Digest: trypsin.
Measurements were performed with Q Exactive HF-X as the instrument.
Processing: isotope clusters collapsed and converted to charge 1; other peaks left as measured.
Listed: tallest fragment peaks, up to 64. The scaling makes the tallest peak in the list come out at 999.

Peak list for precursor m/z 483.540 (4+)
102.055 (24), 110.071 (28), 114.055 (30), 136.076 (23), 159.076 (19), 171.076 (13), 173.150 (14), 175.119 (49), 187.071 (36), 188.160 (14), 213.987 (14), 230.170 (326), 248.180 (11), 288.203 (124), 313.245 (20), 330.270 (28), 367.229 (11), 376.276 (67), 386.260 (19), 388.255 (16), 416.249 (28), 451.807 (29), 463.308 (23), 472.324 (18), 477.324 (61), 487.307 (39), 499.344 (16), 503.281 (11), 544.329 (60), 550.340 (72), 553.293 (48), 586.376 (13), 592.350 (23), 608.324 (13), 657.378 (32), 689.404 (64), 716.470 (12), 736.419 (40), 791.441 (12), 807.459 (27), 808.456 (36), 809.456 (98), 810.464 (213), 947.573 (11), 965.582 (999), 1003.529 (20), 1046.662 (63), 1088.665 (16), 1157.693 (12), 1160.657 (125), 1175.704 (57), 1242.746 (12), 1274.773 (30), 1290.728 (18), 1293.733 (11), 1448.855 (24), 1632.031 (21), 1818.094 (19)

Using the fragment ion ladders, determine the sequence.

The neutral mass calculated from the precursor m/z 483.540 and charge 4+ is 1930.131 Da.

y series, C-terminal residue first, counted from water plus a proton (19.018):
y1 376.276: +357.258 = K(+229.16)
y2 477.324: +101.048 = T
y3 592.350: +115.026 = D
y4 689.404: +97.054 = P
y5 1046.662: +357.258 = K(+229.16)
y6 1175.704: +129.042 = E
y7 1274.773: +99.069 = V
y8 1632.031: +357.258 = K(+229.16)
y? 1818.094: +186.063 = maybe W, or A + D, or E + G; order not shown
Beyond the last y ion, up to the whole peptide (MH+): 113.04 = A with the terminal +42.01

The b-ion series, read from the N-terminus, with a start of 1.007 (one proton):
b1 114.055: +113.048 = A with the terminal +42.01
b2 171.076: +57.021 = G
b4 657.378: +486.302 = maybe E + K(+229.16); order not shown
b? 1242.746: +585.368 = an open gap

The complement of y 1632.031 lies 129.04 from b 171.076: E

The match is the peptide (ac)-AGEK(tmt)VEK(tmt)PDTK(tmt). Its calculated mass is 1930.134 Da.

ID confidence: confident
Fragment assignments:
376.276  y1+ +K(tmt)
477.324  y2+ +T
592.350  y3+ +D
689.404  y4+ +P
1046.662  y5+ +K(tmt)
1175.704  y6+ +E
1274.773  y7+ +V
1632.031  y8+ +K(tmt)
1818.094  y10+ +GE
114.055  b1+ +(ac)-A
171.076  b2+ +G
657.378  b4+ +EK(tmt)
1242.746  b7+ +VEK(tmt)
1157.693  y6-H2O+
102.055  E immonium
230.170  whole tag